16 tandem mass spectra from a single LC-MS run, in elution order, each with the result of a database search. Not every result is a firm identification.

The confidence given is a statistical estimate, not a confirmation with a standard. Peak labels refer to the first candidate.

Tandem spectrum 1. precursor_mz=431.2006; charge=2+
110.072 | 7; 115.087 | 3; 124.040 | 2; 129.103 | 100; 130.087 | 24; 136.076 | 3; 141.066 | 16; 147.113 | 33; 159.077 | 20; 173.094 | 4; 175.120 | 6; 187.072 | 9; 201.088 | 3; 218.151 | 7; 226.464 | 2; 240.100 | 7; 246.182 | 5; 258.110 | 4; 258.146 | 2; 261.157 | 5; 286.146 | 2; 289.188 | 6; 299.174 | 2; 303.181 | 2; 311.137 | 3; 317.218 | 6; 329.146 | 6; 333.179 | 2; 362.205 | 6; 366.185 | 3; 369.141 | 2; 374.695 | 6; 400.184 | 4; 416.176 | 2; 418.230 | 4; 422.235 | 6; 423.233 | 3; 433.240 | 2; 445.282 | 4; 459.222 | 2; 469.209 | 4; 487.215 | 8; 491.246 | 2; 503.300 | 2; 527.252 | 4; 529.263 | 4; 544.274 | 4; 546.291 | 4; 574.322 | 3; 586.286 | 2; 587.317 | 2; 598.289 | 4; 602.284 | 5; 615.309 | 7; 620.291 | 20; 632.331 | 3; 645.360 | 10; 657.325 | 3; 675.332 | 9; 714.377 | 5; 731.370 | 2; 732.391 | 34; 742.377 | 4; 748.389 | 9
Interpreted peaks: {"129.103": "y1-H2O+", "130.087": "y1-NH3+", "147.113": "y1+", "159.077": "a2+", "187.072": "b2+", "218.151": "y2+", "289.188": "y3+", "311.137": "internal-QEA-H2O", "329.146": "internal-QEA", "400.184": "internal-QEAA", "418.230": "y4+", "529.263": "y5-NH3+", "546.291": "y5+", "657.325": "y6-H2O+", "675.332": "y6+"}
Peptide call: GEEQEAAK
Chance of being right: 95%
Matched intensity: 48% | Order not fixed by the main ion series: G1-E2
Further peaks fit a co-eluting peptide: KSAEQAVK, 2+, precursor 430.75. Ions: y2+ 246.182, y3+ 317.218, y4+ 445.282, b5+ 544.274, y5+ 574.322, b6+ 615.309, y6+ 645.360, b7+ 714.377, y7+ 732.391

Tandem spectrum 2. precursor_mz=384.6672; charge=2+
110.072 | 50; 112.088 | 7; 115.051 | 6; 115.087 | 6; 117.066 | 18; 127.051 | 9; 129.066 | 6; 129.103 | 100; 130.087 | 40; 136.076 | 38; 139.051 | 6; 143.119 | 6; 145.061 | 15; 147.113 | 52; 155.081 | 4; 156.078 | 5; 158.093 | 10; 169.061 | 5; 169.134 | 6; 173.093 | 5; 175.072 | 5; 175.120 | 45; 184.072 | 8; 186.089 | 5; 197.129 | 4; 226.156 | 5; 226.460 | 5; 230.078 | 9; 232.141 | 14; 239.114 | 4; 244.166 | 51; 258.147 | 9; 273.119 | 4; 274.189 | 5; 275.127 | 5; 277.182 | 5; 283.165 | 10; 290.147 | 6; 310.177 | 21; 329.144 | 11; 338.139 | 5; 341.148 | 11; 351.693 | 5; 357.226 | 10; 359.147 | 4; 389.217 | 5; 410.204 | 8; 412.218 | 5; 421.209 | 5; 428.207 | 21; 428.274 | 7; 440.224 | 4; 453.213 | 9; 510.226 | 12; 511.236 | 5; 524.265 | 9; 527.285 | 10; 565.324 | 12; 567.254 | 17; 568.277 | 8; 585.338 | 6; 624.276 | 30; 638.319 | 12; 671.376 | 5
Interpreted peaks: {"112.088": "imm. R-NH3", "117.066": "a2+", "127.051": "b2-H2O+", "136.076": "imm. Y", "145.061": "b2+", "158.093": "y1-NH3+", "175.120": "y1+", "184.072": "b3-H2O+", "273.119": "y2-NH3+", "275.127": "y5-H2O++", "290.147": "y2+", "453.213": "y3+", "567.254": "y5+", "624.276": "y6+"}
Peptide call: GSGGGYDR
Chance of being right: 90%
Matched intensity: 26% | Order not fixed by the main ion series: G1-S2

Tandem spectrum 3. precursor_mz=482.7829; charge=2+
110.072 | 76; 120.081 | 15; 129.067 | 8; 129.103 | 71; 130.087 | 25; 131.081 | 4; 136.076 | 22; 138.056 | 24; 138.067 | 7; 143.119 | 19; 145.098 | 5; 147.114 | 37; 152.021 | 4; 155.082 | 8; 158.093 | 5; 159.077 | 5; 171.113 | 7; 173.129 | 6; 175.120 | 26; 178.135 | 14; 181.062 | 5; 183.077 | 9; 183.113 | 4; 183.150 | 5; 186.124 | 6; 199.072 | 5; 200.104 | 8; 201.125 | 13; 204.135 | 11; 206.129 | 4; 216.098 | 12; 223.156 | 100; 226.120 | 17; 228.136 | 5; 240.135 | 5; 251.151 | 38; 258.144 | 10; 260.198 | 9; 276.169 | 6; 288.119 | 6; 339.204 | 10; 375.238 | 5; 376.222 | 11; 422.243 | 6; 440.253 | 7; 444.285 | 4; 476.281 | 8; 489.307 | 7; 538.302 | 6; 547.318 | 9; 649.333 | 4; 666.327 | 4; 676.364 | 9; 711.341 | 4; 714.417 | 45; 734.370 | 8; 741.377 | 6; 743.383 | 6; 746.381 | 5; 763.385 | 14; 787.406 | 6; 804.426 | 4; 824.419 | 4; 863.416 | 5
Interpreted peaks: {"110.072": "imm. H", "129.103": "y1-H2O+", "130.087": "y1-NH3+", "147.114": "y1+", "223.156": "a2+", "226.120": "internal-PQ", "251.151": "b2+", "258.144": "y2-NH3+", "339.204": "internal-IPQ", "376.222": "y3+", "440.253": "internal-PQLT", "489.307": "y4+", "714.417": "y6+"}
Peptide call: HIPQLTQK
Chance of being right: 60%
Next best: something else 40%

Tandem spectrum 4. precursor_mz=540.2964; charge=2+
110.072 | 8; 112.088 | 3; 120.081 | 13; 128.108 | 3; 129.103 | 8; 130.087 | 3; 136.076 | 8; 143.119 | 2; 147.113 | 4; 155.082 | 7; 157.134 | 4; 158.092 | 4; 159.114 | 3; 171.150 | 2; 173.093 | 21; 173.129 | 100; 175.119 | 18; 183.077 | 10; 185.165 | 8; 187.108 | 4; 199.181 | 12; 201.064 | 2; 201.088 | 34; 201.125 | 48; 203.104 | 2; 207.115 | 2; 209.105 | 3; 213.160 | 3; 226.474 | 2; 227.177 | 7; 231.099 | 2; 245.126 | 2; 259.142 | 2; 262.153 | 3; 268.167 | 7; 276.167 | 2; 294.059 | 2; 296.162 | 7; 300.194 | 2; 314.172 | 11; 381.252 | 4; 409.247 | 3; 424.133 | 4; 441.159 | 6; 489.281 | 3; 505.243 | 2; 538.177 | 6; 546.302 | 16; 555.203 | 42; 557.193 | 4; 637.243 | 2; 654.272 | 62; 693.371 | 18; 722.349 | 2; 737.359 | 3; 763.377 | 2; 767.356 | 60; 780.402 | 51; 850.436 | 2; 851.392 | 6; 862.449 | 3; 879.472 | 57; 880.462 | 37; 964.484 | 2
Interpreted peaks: {"112.088": "imm. R-NH3", "120.081": "imm. F", "129.103": "y1-H2O+", "130.087": "y1-NH3+", "147.113": "y1+", "159.114": "internal-VS-CO", "173.129": "a2+", "187.108": "internal-VS", "201.125": "b2+", "300.194": "b3+", "546.302": "y4+", "693.371": "y5+", "763.377": "y6-NH3+", "780.402": "y6+", "862.449": "y7-NH3+", "879.472": "y7+"}
Peptide call: TVVSFNREK
Chance of being right: 85%
Next best: something else 15%
Matched intensity: 43% | Order not fixed by the main ion series: T1-V2, N6-E8

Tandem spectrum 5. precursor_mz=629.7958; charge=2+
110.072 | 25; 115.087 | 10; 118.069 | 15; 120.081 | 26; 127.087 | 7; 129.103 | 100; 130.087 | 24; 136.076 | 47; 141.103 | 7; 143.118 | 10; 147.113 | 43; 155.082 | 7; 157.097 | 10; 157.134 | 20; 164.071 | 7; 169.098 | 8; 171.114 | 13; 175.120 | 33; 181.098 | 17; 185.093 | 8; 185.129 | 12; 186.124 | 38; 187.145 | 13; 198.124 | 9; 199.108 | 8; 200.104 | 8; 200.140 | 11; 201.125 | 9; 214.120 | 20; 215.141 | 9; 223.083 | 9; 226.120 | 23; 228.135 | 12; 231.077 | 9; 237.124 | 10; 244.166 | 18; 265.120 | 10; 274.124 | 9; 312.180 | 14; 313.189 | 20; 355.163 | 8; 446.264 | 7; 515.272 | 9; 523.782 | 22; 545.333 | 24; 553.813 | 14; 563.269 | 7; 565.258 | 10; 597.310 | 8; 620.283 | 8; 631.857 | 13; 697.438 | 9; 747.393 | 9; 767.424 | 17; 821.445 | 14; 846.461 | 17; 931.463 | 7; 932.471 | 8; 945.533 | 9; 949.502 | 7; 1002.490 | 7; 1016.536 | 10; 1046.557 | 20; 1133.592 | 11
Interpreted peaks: -
Peptide call: no peptide assigned

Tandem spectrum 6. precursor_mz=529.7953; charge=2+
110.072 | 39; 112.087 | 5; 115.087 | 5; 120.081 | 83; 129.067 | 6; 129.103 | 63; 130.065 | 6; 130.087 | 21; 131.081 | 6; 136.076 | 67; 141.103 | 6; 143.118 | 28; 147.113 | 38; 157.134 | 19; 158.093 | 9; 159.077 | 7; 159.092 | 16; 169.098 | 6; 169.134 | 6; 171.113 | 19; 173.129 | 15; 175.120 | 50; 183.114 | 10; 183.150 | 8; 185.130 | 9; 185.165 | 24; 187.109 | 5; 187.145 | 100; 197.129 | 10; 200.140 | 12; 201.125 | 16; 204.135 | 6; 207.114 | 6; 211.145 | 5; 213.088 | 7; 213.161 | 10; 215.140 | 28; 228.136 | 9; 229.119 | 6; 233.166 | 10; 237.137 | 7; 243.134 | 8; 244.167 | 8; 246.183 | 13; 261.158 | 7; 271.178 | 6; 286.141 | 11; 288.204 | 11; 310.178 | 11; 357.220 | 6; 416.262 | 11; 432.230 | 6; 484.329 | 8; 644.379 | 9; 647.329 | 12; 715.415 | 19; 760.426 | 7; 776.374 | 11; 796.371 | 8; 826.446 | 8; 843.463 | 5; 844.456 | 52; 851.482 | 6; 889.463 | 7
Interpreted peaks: {"112.087": "imm. R-NH3", "158.093": "y1-NH3+", "175.120": "y1+", "187.145": "a2+", "197.129": "b2-H2O+", "215.140": "b2+", "271.178": "y2-NH3+", "288.204": "y2+", "416.262": "y3+", "644.379": "y5+", "715.415": "y6+", "826.446": "y7-H2O+", "844.456": "y7+"}
Peptide call: TIEALDQLR
Chance of being right: 90%
Matched intensity: 30% | Order not fixed by the main ion series: T1-I2, L5-D6

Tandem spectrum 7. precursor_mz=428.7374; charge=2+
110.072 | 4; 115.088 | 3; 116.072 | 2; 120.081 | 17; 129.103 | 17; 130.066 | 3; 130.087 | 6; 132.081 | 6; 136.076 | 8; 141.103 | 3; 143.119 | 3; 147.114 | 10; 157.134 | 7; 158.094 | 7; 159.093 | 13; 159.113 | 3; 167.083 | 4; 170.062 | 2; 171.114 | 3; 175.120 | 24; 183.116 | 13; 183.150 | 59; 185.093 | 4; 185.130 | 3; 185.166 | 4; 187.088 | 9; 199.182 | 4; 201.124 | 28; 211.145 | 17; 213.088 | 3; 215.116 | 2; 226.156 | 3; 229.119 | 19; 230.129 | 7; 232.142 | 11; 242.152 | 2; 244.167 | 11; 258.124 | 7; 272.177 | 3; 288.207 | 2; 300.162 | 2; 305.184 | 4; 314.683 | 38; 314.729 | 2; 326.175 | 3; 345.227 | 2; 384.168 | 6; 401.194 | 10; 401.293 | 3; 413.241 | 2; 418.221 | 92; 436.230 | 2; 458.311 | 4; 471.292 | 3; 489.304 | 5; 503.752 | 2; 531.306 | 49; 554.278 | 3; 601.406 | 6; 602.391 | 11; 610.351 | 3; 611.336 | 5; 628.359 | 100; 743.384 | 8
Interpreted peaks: {"158.094": "y1-NH3+", "159.093": "imm. W", "175.120": "y1+", "183.150": "internal-PI-CO", "185.093": "internal-DP-CO", "201.124": "a2+", "211.145": "internal-PI", "213.088": "internal-DP", "215.116": "y2-NH3+", "229.119": "b2+", "232.142": "y2+", "314.683": "y5++", "326.175": "b3+", "401.194": "y3-NH3+", "418.221": "y3+", "531.306": "y4+", "611.336": "y5-NH3+", "628.359": "y5+", "743.384": "y6+"}
Peptide call: IDPIWGR
Chance of being right: 95%
Matched intensity: 68% | Order not fixed by the main ion series: none

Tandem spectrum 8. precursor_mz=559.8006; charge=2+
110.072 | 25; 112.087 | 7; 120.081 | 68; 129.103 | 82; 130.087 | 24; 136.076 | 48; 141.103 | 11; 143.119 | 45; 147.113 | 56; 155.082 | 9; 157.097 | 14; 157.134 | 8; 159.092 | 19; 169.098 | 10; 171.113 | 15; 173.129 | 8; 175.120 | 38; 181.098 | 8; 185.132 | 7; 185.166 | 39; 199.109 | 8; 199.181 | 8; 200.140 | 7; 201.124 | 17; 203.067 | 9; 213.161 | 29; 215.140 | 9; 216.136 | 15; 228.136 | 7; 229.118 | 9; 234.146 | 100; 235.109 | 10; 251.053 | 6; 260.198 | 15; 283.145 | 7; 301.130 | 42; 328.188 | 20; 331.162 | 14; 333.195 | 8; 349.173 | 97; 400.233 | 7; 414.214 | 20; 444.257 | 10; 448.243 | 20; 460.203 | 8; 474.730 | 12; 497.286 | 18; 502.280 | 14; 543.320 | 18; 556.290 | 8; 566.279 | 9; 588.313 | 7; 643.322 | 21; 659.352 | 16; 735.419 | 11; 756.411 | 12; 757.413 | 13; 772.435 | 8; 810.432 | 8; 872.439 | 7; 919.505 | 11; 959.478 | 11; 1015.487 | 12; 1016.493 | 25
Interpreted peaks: {"112.087": "imm. R-NH3", "120.081": "imm. F", "175.120": "y1+", "588.313": "y5+", "659.352": "y6+", "772.435": "y7+", "919.505": "y8+"}
Peptide call: QAFLAELGNR
Chance of being right: 75%
Next best: something else 25%

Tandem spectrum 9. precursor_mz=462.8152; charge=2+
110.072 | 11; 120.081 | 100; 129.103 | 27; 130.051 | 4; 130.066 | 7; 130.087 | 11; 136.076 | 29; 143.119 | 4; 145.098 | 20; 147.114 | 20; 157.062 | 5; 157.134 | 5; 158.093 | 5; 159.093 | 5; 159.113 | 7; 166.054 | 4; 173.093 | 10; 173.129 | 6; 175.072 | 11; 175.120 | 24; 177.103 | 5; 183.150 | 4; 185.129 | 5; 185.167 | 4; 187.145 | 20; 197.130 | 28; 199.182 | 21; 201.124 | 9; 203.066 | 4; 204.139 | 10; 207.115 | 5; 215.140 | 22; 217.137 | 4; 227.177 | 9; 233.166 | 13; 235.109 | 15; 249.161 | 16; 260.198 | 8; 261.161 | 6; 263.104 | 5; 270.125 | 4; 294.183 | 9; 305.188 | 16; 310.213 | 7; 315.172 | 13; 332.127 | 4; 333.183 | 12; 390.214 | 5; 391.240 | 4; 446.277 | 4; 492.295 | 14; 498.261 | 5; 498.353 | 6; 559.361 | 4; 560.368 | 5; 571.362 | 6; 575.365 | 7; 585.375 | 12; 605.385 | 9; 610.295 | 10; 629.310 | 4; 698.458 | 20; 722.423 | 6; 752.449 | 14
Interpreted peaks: -
Peptide call: no peptide assigned

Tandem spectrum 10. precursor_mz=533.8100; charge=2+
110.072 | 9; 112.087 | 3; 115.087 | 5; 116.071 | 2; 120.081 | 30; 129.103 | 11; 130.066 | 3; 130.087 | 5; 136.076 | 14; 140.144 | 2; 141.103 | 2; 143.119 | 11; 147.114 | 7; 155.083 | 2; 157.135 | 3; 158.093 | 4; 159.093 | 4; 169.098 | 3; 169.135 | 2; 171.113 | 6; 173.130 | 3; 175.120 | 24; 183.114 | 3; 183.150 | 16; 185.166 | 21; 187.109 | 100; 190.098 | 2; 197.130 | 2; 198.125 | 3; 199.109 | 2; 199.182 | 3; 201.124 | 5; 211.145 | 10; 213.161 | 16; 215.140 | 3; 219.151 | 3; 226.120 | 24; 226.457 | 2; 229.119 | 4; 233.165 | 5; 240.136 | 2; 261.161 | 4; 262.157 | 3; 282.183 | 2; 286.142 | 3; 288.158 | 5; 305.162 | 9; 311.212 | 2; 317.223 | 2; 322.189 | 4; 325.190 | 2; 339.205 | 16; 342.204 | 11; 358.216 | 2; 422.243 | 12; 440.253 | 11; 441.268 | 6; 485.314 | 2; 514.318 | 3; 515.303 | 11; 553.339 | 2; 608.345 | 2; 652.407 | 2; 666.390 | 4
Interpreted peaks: {"169.098": "y2-H2O+", "185.166": "a2+", "187.109": "y2+", "213.161": "b2+", "288.158": "y3+", "325.190": "internal-VPQ", "339.205": "internal-PQL", "342.204": "b3+", "440.253": "internal-PQLT", "441.268": "b4+", "608.345": "y6-H2O+", "666.390": "b6+"}
Peptide call: LVEVPQLTPA
Chance of being right: 85%
Next best: something else 15%
Matched intensity: 39% | Order not fixed by the main ion series: L1-V2, P5-Q6, P9-A10

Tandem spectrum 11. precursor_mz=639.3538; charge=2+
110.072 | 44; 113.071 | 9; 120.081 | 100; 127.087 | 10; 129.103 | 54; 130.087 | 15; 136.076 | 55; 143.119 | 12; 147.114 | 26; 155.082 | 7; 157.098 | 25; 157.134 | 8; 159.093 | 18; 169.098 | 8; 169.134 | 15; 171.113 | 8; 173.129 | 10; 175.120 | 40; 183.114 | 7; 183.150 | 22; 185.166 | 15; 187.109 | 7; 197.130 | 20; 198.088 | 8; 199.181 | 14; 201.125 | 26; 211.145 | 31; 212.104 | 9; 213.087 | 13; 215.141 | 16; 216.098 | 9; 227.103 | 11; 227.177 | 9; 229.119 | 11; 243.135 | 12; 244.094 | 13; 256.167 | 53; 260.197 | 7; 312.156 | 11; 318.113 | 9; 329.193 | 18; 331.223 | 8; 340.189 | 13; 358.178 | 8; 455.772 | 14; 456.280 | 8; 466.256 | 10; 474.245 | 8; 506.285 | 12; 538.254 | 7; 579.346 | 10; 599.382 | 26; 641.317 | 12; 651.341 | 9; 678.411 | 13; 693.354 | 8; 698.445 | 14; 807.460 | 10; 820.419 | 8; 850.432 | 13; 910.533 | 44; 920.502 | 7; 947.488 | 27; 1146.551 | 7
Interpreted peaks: {"110.072": "imm. H", "120.081": "imm. F", "175.120": "y1+", "329.193": "y3+", "358.178": "b3+", "466.256": "y4+", "579.346": "y5+", "678.411": "y6+", "807.460": "y7+"}
Peptide call: [-17.0265]-QFVLEVIHPGR
Chance of being right: 75%
Next best: something else 25%

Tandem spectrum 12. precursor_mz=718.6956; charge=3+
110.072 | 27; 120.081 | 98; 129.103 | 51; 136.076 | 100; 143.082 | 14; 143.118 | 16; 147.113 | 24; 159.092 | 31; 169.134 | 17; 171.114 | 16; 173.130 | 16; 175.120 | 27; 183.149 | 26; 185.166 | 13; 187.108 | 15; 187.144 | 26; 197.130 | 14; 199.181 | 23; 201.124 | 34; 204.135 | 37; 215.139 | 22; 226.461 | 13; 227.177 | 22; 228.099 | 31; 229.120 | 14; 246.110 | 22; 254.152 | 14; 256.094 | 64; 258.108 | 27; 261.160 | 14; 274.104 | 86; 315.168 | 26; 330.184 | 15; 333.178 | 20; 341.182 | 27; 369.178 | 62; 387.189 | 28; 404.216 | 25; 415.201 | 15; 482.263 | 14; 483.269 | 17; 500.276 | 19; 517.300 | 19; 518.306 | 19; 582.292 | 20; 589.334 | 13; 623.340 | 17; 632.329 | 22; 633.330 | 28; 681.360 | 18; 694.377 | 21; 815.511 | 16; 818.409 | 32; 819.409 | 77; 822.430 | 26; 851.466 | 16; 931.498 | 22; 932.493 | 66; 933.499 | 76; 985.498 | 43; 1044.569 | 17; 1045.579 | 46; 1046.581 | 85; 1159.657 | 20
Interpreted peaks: {"120.081": "imm. F", "136.076": "imm. Y", "143.082": "b2+", "175.120": "y1+", "258.108": "b3+", "623.340": "y5+", "694.377": "y6+", "822.430": "y7+", "985.498": "y8+"}
Peptide call: AADVADVTVNNVYQAMGFLR
Chance of being right: 85%
Next best: something else 15%
Matched intensity: 19% | Order not fixed by the main ion series: V4-V12, M16-L19

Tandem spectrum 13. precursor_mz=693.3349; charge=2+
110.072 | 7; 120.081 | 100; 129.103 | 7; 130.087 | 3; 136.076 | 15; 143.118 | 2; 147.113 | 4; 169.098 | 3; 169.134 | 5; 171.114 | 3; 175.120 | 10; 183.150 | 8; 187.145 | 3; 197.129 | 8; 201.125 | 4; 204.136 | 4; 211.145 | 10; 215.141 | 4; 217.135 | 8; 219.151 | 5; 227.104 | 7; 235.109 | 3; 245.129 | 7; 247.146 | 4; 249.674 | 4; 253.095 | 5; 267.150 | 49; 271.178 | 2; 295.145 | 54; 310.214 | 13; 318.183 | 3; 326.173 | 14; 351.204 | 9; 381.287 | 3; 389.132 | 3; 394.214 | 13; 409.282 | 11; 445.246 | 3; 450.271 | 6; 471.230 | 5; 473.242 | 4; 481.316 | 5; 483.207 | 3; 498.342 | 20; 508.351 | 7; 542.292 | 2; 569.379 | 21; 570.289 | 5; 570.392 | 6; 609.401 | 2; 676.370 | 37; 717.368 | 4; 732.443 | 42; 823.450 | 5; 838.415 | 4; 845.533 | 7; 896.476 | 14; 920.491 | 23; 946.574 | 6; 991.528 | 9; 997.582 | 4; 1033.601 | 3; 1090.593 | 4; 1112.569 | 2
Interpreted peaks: -
Peptide call: no peptide assigned

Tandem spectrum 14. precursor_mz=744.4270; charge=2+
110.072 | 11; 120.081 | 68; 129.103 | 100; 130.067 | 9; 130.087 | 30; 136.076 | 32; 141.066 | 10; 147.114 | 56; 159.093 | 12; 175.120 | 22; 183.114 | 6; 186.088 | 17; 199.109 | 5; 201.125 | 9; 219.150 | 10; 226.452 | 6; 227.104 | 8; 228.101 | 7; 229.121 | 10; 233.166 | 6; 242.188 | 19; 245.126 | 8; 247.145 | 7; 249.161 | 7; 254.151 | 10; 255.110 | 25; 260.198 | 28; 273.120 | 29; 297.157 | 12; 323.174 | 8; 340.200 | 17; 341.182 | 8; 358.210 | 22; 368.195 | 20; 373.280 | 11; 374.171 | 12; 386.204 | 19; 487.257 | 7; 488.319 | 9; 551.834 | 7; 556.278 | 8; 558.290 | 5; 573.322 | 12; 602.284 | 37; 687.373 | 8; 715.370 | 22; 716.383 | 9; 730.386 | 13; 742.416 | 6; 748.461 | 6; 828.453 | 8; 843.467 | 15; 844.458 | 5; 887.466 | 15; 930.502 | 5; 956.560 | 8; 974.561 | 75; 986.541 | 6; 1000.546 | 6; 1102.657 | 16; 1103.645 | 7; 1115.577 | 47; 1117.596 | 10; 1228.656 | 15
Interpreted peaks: {"129.103": "y1-H2O+", "130.087": "y1-NH3+", "147.114": "y1+", "159.093": "imm. W", "242.188": "y2-H2O+", "260.198": "y2+", "373.280": "y3+", "558.290": "b9++", "887.466": "b7+", "1000.546": "b8+", "1115.577": "b9+", "1228.656": "b10+"}
Peptide call: KWKTEDVIDLLK
Chance of being right: 80%
Next best: something else 20%

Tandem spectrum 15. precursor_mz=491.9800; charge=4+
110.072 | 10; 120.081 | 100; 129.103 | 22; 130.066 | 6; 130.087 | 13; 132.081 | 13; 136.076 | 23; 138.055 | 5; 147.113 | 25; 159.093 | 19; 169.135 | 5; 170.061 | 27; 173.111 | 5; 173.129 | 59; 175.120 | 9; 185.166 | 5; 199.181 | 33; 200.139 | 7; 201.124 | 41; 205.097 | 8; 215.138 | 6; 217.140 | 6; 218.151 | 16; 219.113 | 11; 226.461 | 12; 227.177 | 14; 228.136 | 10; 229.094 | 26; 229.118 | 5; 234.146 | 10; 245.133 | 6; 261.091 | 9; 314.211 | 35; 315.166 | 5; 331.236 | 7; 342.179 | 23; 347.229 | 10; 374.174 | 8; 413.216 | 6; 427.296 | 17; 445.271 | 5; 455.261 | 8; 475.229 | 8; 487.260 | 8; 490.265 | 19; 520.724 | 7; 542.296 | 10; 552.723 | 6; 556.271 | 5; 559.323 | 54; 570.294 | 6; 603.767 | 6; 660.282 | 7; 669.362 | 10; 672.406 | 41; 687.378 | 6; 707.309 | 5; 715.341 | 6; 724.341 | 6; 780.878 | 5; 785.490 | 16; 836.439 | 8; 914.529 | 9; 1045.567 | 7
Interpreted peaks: -
Peptide call: unknown
Several fragments fit a peptide of similar m/z: TVLIMELINNIAK, 3+, precursor 491.29. Ions: y1+ 147.113, b2+ 201.124, y2+ 218.151, y3+ 331.236, y5+ 559.323, y6+ 672.406, b6+ 687.378, y7+ 785.490, y8+ 914.529, y9+ 1045.567

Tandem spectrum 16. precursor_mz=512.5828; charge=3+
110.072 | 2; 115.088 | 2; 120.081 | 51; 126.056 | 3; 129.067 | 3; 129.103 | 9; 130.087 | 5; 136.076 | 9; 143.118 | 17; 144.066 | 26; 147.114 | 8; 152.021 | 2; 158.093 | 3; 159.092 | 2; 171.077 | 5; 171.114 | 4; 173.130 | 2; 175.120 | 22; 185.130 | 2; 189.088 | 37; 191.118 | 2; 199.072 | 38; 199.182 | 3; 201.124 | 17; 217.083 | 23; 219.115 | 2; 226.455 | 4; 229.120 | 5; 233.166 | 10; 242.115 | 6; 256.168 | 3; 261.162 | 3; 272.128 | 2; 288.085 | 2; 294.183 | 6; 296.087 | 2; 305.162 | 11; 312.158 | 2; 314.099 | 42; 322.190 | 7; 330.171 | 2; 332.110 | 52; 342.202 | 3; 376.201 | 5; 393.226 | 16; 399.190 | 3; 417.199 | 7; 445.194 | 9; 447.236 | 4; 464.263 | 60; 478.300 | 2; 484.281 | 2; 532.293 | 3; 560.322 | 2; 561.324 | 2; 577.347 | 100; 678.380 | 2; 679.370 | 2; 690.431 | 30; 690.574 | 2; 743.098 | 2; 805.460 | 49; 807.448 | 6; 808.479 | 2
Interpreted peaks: -
Peptide call: unknown

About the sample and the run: Proteins were proteolysed with trypsin. Precursors were fragmented using HCD.